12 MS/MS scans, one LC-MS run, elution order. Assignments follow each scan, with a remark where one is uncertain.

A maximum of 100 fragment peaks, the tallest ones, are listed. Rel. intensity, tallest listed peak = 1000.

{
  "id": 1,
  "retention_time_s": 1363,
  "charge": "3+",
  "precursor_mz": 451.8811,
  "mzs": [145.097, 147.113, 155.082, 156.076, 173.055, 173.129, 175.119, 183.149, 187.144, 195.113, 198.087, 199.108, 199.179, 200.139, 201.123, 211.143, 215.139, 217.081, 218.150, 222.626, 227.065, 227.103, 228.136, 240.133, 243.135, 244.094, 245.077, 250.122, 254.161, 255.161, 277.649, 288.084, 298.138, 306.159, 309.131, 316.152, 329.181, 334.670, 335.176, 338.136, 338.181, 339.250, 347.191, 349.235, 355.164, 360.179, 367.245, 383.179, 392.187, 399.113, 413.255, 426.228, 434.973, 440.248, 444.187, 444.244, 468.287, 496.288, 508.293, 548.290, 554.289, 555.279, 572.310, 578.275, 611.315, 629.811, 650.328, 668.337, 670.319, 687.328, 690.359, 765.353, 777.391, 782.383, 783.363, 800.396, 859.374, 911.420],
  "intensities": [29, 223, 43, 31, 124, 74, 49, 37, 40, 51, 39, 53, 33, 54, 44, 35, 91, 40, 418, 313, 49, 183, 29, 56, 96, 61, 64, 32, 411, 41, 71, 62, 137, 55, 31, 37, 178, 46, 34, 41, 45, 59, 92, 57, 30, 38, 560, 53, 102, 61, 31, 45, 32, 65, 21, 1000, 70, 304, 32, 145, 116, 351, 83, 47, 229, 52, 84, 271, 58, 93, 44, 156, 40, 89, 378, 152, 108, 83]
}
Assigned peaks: -
Candidates: no reliable match
Part of the spectrum fits: RPLEDGDQPEAK (3+), giving y1 at 147.113 | y2 at 218.150 | b2 at 254.161 | y3 at 347.191 | b3 at 367.245 | y4 at 444.244 | b4 at 496.288 | b5 at 611.315 | b6 at 668.337 | y6 at 687.328 | b7 at 783.363 | y8 at 859.374 | b8 at 911.420

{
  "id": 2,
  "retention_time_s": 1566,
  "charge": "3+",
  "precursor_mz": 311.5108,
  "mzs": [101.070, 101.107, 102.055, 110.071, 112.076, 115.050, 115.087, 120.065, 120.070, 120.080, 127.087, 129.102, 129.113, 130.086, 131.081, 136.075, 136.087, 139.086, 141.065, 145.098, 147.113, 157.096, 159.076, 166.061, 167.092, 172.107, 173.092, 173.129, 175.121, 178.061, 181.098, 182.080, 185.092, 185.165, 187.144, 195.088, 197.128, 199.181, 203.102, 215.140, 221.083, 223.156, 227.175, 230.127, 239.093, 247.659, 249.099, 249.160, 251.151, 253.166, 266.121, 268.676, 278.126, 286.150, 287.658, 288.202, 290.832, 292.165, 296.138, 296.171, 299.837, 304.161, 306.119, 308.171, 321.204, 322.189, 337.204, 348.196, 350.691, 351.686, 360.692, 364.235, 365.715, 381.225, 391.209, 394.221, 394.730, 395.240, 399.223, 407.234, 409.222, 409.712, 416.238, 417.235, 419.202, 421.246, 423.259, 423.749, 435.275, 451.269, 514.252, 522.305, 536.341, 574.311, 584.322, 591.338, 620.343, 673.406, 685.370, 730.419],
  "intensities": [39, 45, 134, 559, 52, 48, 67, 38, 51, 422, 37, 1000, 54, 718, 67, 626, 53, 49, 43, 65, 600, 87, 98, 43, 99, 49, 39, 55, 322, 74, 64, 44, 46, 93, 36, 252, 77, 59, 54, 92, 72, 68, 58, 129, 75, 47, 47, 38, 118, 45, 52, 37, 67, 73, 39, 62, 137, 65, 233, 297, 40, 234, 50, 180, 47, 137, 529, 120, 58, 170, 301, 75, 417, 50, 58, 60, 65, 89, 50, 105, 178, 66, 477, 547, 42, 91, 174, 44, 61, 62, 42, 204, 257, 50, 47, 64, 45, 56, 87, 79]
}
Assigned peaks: imm Q at 101.070 | imm K at 101.107 | imm E at 102.055 | imm R at 129.113 | y1 at 175.121 | b2-H2O at 185.092 | b2 at 203.102 | y2 at 288.202 | y6(2+) at 365.715 | y7-H2O(2+) at 407.234 | y7(2+) at 416.238 | y6 at 730.419
Candidates:
1) TTEGKQIR, probability 0.85

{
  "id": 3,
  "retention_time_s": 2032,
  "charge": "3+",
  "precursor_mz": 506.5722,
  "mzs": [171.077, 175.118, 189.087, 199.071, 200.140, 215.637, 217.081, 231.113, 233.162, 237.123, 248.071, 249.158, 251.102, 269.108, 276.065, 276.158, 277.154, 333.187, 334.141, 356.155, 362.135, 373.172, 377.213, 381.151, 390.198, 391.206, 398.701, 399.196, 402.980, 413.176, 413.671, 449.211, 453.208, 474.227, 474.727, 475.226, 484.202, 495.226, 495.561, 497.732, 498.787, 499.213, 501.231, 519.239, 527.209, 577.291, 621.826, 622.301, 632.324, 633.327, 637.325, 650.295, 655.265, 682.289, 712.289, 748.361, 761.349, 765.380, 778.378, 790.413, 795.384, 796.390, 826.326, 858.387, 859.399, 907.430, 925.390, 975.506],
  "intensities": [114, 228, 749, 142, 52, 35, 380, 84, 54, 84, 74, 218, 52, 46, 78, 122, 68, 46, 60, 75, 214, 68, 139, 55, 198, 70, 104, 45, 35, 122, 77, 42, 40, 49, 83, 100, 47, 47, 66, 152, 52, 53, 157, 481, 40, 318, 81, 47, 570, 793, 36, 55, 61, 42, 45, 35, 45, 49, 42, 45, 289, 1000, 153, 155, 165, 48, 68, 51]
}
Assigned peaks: -
Candidates: none found

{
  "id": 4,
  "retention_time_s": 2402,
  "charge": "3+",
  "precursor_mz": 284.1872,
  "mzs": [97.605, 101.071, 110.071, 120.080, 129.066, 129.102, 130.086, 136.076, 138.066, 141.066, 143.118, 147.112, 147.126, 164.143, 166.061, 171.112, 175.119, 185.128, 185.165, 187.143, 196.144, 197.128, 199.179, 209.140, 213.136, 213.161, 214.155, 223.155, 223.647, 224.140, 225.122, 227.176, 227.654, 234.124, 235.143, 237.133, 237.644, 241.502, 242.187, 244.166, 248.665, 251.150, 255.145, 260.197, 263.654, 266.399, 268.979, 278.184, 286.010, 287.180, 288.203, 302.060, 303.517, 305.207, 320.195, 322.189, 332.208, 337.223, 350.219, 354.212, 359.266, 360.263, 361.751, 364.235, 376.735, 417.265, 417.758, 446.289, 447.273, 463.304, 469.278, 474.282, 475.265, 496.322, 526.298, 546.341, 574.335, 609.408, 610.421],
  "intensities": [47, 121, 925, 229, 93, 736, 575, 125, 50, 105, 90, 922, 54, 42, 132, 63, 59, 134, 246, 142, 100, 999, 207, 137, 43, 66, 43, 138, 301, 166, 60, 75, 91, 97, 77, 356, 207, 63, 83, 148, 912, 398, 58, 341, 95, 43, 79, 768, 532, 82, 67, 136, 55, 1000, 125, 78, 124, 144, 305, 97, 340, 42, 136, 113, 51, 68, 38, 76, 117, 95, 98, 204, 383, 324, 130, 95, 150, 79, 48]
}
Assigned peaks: a1 at 101.071 | imm H at 110.071 | y1-H2O at 129.102 | y1-NH3 at 130.086 | y1 at 147.112 | int VI-CO at 185.165 | int LL-CO at 199.179 | int HV-CO at 209.140 | int VI at 213.161 | a2 at 214.155 | int LH-CO at 223.155 | b2-H2O at 224.140 | b2-NH3 at 225.122 | int LL at 227.176 | int HV at 237.133 | b4-H2O(2+) at 237.644 | y6(3+) at 241.502 | y2-H2O at 242.187 | y4(2+) at 248.665 | int LH at 251.150 | y2 at 260.197 | parent-H2O(3+) at 278.184 | b5-H2O(2+) at 287.180 | y5(2+) at 305.207 | b3-H2O at 337.223 | int LHV at 350.219 | y3 at 359.266 | y6(2+) at 361.751 | int LLH at 364.235 | int LLHV at 463.304 | b4-H2O at 474.282 | b4-NH3 at 475.265 | y4 at 496.322 | b5-NH3 at 574.335 | y5 at 609.408
Candidates:
1) QLLHVIK, probability 0.98

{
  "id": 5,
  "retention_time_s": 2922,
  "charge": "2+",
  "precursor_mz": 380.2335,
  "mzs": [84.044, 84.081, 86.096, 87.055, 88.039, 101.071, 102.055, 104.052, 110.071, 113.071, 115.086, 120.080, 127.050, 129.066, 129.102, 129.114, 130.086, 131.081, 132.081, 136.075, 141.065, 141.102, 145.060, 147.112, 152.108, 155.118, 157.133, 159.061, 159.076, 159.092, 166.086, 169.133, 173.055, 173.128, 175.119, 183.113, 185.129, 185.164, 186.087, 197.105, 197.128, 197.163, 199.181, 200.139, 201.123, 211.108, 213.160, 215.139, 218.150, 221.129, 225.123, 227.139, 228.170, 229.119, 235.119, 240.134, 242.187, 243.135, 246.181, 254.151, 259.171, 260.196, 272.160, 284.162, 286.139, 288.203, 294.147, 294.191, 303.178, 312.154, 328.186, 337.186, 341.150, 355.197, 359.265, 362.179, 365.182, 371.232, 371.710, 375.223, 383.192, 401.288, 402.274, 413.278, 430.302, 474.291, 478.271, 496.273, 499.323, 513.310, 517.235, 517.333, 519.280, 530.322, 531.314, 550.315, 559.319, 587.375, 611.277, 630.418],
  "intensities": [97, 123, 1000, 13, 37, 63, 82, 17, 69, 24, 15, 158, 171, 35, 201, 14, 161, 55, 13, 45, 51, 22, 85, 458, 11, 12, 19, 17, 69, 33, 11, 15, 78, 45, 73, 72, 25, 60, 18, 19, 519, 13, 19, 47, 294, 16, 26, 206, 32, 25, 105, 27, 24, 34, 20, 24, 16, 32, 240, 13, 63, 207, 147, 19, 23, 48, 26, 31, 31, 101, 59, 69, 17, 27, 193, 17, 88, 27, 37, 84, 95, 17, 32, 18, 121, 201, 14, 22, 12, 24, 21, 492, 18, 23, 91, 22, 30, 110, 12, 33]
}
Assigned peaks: imm E-H2O at 84.044 | imm K-NH3 at 84.081 | imm L/I at 86.096 | a1 at 102.055 | y1-H2O at 129.102 | y1-NH3 at 130.086 | int SA-CO at 131.081 | int SA-H2O at 141.065 | y1 at 147.112 | int AL-CO at 157.133 | int SA at 159.076 | int LS-CO at 173.128 | int LS-H2O at 183.113 | int AL at 185.129 | int LV-CO at 185.164 | int LS at 201.123 | int LV at 213.160 | a2 at 215.139 | b2-H2O at 225.123 | y2-H2O at 228.170 | b2 at 243.135 | y2 at 246.181 | int LSA-H2O at 254.151 | y5(2+) at 259.171 | int LSA at 272.160 | b3-H2O at 312.154 | y3 at 359.265 | parent-H2O(2+) at 371.232 | b4-H2O at 383.192 | y4-NH3 at 413.278 | y4 at 430.302 | b5-H2O at 496.273 | y5-H2O at 499.323 | y5 at 517.333 | y6 at 630.418
Candidates:
1) ELSALVK, probability 0.95
Apparently also in the isolation window: GDIVDIK (2+), giving b2 at 173.055 | y2 at 260.196 | b3 at 286.139 | y3 at 375.223 | y4 at 474.291 | y5 at 587.375

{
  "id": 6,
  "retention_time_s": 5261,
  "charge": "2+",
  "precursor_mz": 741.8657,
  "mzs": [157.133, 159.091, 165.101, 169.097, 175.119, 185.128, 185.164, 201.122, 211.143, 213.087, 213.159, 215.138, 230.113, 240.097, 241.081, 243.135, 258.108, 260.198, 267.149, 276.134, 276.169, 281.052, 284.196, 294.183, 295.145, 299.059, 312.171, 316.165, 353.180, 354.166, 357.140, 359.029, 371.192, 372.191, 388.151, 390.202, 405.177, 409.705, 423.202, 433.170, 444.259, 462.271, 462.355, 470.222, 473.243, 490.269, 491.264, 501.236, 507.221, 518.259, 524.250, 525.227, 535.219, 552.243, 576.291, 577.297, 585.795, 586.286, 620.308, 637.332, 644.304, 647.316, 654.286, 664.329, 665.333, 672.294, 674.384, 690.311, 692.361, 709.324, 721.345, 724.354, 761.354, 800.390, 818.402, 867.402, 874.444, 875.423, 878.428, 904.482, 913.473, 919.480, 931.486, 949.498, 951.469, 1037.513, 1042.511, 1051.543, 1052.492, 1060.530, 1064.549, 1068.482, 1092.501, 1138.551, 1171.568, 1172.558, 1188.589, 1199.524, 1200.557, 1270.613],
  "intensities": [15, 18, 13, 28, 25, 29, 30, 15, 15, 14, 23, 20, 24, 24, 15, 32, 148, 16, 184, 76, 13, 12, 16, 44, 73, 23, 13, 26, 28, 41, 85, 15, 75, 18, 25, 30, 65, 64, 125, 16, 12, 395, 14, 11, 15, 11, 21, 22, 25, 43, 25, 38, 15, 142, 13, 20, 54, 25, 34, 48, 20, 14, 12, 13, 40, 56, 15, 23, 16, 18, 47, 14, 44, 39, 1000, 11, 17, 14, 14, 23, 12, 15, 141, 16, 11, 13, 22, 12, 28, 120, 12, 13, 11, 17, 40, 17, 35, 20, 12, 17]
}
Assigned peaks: int PA at 169.097 | int LP at 211.143 | int DP at 213.087 | int EL-CO at 215.138 | int QE-CO at 230.113 | int QE-H2O at 240.097 | int EL at 243.135 | int QE at 258.108 | a2 at 267.149 | int FQ at 276.134 | y2-H2O at 276.169 | y2 at 294.183 | b2 at 295.145 | int PAF at 316.165 | int QEL-H2O at 353.180 | int PGSD at 357.140 | int QEL at 371.192 | int FQE at 405.177 | y8(2+) at 409.705 | b3 at 423.202 | y4-H2O at 444.259 | y4 at 462.271 | int FQEL at 518.259 | a4 at 524.250 | int PGSDPA at 525.227 | b4-NH3 at 535.219 | b4 at 552.243 | y5 at 577.297 | y11-H2O(2+) at 585.795 | y11-NH3(2+) at 586.286 | a5 at 637.332 | b5-H2O at 647.316 | y6 at 664.329 | b5 at 665.333 | y7 at 721.345 | y8-H2O at 800.390 | y8 at 818.402 | y9-H2O at 913.473 | y9 at 931.486 | y10-H2O at 1042.511 | y10 at 1060.530 | y11-NH3 at 1171.568 | y11 at 1188.589
Candidates:
1) FFQELPGSDPAFK, probability 0.99

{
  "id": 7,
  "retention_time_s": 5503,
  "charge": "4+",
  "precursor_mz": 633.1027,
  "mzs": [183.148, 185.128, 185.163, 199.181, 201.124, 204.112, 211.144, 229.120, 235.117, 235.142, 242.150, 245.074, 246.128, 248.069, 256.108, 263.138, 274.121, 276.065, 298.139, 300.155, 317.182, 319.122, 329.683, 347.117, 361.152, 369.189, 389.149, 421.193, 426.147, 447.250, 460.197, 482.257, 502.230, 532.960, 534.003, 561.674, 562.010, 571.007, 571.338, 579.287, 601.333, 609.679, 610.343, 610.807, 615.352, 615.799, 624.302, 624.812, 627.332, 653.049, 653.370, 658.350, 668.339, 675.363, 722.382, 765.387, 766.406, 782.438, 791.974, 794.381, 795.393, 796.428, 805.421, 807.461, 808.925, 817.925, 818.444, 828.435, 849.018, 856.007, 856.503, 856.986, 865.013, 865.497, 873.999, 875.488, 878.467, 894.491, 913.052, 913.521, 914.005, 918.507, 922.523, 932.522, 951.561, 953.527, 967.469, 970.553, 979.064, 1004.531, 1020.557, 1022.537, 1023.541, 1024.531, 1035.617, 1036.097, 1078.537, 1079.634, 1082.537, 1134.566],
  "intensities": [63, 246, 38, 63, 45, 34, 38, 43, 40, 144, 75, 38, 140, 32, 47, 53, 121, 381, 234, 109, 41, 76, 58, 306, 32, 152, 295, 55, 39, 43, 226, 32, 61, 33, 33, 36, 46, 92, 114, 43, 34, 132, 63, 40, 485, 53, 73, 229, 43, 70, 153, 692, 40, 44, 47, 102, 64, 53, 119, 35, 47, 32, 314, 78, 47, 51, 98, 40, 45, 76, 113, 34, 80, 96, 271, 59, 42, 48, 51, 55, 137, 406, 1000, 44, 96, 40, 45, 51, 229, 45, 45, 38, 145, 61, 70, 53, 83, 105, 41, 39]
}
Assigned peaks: -
Candidates: no peptide assigned

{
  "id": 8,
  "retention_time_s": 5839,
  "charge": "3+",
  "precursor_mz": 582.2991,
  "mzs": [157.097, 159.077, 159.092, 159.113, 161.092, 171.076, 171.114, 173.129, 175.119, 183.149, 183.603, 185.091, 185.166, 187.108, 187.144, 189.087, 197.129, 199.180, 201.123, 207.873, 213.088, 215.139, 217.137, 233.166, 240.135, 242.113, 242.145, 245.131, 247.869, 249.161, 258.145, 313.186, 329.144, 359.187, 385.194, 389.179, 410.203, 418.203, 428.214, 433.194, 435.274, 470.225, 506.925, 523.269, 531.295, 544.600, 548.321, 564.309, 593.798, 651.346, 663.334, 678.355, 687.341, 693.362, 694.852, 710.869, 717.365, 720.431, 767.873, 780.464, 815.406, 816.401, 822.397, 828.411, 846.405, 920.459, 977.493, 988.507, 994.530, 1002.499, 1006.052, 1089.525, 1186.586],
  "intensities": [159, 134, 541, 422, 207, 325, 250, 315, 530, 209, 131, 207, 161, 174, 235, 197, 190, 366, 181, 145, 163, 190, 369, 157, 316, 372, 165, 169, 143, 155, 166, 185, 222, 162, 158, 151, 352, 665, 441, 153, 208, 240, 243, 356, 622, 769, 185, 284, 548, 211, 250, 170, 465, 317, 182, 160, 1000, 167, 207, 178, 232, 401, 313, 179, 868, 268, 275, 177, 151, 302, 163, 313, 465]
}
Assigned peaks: imm W at 159.092 | a2 at 161.092 | b2-H2O at 171.076 | y1 at 175.119 | b2 at 189.087 | int ASV-H2O at 240.135 | b3-H2O at 242.113 | int ASV at 258.145 | b4-H2O at 329.144 | y5(2+) at 359.187 | y3 at 418.203 | b5-H2O at 428.214 | int PSGVE at 470.225 | y4 at 531.295 | y10(2+) at 593.798 | y5 at 717.365 | y6-H2O at 828.411 | y6 at 846.405 | y8 at 1002.499 | y9 at 1089.525 | y10 at 1186.586
Candidates:
1) STASVIPSGVEWIQDR, probability 0.99

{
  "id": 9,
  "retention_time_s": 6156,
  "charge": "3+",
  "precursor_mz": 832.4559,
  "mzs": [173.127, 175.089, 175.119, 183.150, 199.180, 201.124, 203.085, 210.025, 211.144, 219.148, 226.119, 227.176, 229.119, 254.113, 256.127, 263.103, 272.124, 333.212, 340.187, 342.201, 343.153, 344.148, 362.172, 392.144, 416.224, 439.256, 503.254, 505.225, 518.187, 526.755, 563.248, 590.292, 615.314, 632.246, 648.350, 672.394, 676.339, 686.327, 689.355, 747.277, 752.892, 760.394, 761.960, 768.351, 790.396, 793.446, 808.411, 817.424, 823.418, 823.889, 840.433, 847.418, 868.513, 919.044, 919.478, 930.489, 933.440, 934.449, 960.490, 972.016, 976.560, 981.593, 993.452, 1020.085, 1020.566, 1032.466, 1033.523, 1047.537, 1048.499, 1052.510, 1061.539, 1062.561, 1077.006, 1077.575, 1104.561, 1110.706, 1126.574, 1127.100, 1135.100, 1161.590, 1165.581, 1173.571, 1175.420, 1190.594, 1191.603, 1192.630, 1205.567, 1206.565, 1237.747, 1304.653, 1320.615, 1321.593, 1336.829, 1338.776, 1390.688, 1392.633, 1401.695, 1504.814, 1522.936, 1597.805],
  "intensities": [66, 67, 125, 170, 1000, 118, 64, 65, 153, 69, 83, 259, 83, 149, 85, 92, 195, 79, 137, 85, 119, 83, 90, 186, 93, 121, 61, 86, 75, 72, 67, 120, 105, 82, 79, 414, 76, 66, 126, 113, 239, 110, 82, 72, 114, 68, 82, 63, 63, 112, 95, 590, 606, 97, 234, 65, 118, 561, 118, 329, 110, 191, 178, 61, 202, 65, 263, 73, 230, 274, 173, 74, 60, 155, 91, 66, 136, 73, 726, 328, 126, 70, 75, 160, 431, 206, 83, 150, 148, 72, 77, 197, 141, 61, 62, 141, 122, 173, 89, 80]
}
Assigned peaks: a2 at 199.180 | b2 at 227.176 | y3 at 333.212 | int PLE at 340.187 | b3 at 342.201 | int LDD at 344.148 | int VPLE at 439.256 | y6 at 672.394 | y14(2+) at 761.960 | y8 at 868.513 | y17(2+) at 919.044 | y18(2+) at 976.560 | y9 at 981.593 | y19(2+) at 1020.085 | y20(2+) at 1077.575 | y21-NH3(2+) at 1126.574 | y21(2+) at 1135.100 | y11 at 1237.747 | y12 at 1336.829 | y14 at 1522.936
Candidates:
1) ILDDSDSNISVVQKLPVPLESVK, probability 0.99
Apparently also in the isolation window: DVFLSAVSSAVSSPGSR (2+), giving y1 at 175.119 | b3 at 362.172 | y4 at 416.224 | y5 at 503.254 | y6 at 590.292 | y7 at 689.355 | y8 at 760.394 | y11 at 1033.523 | y12 at 1104.561 | y13 at 1191.603

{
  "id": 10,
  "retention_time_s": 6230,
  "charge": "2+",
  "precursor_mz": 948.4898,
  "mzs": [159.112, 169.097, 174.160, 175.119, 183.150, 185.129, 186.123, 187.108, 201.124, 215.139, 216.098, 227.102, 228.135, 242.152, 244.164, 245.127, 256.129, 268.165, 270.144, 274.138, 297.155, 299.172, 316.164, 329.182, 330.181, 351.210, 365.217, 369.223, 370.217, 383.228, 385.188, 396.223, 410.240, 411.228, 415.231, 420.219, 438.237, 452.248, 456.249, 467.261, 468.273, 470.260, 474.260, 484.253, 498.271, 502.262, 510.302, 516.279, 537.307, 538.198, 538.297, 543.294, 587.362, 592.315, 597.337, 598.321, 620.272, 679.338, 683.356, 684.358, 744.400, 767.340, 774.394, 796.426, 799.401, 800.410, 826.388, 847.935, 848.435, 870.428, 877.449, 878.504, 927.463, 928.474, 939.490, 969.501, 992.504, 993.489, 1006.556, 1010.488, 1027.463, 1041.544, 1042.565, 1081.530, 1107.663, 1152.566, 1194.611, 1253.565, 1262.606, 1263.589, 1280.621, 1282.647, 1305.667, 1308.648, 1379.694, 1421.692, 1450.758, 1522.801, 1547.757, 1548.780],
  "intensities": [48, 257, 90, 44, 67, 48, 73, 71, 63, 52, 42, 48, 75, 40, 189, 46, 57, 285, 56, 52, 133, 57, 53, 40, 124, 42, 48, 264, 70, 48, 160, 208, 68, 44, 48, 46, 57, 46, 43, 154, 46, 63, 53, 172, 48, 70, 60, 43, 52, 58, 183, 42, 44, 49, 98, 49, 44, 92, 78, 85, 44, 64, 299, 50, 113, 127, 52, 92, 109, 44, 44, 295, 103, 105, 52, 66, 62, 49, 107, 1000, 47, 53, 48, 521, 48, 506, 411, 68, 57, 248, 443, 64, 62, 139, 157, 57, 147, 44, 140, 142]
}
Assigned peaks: b2 at 201.124 | y2 at 244.164 | int APS at 256.129 | int PAV at 268.165 | int AVQ at 299.172 | int FPA at 316.164 | b3-H2O at 330.181 | int PAVQ at 396.223 | int FPAV at 415.231 | int PAVQA at 467.261 | b5-H2O at 498.271 | b5 at 516.279 | int PAVQAA at 538.297 | y5 at 592.315 | b6-H2O at 597.337 | y6 at 679.338 | y15(2+) at 774.394 | b8-H2O at 796.426 | y16(2+) at 847.935 | y16(2+) iso1 at 848.435 | y9 at 1010.488 | y10 at 1081.530 | y11 at 1152.566 | y12-H2O at 1262.606 | y12-NH3 at 1263.589 | y12 at 1280.621 | y13 at 1379.694 | y15 at 1547.757
Candidates:
1) ISFPAVQAAPSFSNSFPK picked at isotope +1, probability 0.90

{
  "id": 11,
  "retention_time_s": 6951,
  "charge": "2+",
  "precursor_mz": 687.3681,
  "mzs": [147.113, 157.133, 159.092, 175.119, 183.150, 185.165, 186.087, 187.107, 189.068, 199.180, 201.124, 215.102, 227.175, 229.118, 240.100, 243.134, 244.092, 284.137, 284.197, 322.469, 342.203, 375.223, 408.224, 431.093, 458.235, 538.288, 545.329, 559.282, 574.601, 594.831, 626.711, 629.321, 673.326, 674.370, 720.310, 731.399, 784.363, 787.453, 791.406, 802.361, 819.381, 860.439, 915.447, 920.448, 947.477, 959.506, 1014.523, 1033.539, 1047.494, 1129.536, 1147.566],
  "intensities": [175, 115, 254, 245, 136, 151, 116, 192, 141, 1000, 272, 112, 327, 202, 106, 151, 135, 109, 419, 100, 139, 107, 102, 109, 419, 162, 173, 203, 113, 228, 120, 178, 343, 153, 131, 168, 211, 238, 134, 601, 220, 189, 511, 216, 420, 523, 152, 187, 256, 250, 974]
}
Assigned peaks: y1 at 147.113 | a2 at 199.180 | b2 at 227.175 | b3 at 284.197 | int LID at 342.203 | y3 at 375.223 | y5 at 545.329 | y6 at 674.370 | y7 at 787.453 | y9 at 959.506 | y11 at 1147.566
Candidates:
1) LLGMGDIEGLIDK, probability 0.99

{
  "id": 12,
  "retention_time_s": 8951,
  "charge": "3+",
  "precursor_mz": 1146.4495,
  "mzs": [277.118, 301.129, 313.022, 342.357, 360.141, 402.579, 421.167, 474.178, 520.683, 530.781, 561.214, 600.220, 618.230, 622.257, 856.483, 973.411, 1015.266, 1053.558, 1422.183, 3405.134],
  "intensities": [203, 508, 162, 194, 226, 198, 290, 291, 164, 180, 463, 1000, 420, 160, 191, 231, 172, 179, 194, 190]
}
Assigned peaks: -
Candidates: unknown

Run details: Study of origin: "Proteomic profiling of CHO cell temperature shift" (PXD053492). Organism(s): Cricetulus griseus. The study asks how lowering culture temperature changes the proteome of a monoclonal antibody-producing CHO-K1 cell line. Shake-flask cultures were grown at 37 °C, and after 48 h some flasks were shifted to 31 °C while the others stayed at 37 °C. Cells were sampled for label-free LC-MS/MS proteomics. The sample: strain: CHO-K1 (monoclonal antibody producing); material: cells; medium: SFM-II; treatment: 37 °C (no shift). Enzyme used for proteolysis: trypsin. Fragment spectra were generated by HCD and measured on Orbitrap Eclipse.